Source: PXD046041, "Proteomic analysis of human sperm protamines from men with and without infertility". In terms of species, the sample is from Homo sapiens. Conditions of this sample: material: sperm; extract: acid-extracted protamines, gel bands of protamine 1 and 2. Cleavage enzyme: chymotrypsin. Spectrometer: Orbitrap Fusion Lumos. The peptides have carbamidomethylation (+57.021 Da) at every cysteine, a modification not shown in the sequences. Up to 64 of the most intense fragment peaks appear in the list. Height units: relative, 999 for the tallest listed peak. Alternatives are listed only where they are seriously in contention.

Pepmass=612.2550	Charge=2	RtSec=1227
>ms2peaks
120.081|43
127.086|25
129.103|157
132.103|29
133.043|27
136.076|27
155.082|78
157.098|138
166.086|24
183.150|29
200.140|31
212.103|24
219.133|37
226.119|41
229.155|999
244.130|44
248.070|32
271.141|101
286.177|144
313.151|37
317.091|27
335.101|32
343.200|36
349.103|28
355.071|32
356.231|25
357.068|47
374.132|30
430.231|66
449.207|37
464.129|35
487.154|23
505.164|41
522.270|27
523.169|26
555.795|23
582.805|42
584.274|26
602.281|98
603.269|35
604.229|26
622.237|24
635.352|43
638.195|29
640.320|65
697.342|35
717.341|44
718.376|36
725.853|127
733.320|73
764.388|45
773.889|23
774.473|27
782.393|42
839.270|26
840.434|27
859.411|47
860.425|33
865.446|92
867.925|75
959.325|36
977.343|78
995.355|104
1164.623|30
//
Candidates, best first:
1. GVSSCMGDSGGPL (confidence 99%)
Mods: only the fixed ones; Formula: C47H78N14O20S2; Monoisotopic mass: 1222.4958 Da; Mass error: -0.3 ppm; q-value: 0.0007; Neutral mass: 1222.495 Da; Termini: one end was not made by the enzyme; Residues whose order the peaks leave open: G1-V2, S4-C5, G7-D8
Peak identities: internal GP-CO 127.09 | a2+ 129.10 | y1+ 132.10 | imm. C(cam) 133.04 | internal GP 155.08 | b2+ 157.10 | internal GGP 212.10 | b3-H2O+ 226.12 | y2+ 229.16 | b3+ 244.13 | internal SC 248.07 | y3+ 286.18 | b4-H2O+ 313.15 | internal SSC-H2O 317.09 | internal SSC 335.10 | y4+ 343.20 | internal CMG 349.10 | y5+ 430.23 | internal CMGD 464.13 | y7-H2O+ 584.27 | y7+ 602.28 | b6-H2O+ 604.23 | b6+ 622.24 | y8+ 733.32 | b11-H2O+ 977.34 | b11+ 995.36